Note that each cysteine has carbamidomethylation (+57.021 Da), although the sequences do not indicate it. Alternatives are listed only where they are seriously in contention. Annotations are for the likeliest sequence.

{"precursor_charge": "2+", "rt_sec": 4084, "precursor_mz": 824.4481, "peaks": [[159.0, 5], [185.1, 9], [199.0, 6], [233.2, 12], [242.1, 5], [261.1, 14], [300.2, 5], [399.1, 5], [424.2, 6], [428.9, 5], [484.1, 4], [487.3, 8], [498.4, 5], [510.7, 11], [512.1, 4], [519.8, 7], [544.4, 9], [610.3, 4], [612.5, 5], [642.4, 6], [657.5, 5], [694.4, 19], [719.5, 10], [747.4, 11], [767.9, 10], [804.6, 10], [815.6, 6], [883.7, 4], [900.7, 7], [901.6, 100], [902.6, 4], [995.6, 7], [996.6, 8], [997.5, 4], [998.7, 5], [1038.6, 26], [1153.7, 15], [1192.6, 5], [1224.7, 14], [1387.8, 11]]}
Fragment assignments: 185.1 -> y1, 544.4 -> y4, 657.5 -> y5, 804.6 -> y6, 901.6 -> y7, 1038.6 -> y8, 519.8 -> y8++, 1153.7 -> y9, 1224.7 -> y10, 1387.8 -> y11, 694.4 -> y11++, 767.9 -> y12++, 261.1 -> b2, 424.2 -> b3, 610.3 -> b5, 747.4 -> b6, 883.7 -> y7-H2O, 233.2 -> a2, 719.5 -> a6, 815.6 -> parent-H2O++, 902.6 -> y7 M+1
Top candidate: LFYADHPFIFLVR(+10.01)
ID confidence: 0.99
Modifications: a heavy SILAC label on R13; Molecular formula: C77[13C]6H116N14[15N]4O17; Monoisotopic mass: 1646.8849 Da; Precursor error: -1.9 ppm; Taxon: Homo sapiens; Precursor neutral mass: 1646.882 Da

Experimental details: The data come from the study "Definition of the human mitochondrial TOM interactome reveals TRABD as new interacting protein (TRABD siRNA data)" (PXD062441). Sampled organism(s): Homo sapiens. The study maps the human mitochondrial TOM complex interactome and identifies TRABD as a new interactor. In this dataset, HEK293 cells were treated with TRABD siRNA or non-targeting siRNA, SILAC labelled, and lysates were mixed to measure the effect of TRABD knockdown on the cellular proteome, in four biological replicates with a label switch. Sample details: strain: HEK293 Flp-In T-REx; material: whole cell lysate; medium: SILAC DMEM high glucose with 10% dialyzed FBS; time: 72 h after siRNA transfection; silac mix: TRABD siRNA versus non-targeting siRNA. Peptides were generated by digestion with trypsin. Tandem mass spectra were obtained on Orbitrap Ascend by means of HCD fragmentation. Low-resolution MS/MS; allow 0.5 m/z on fragment masses.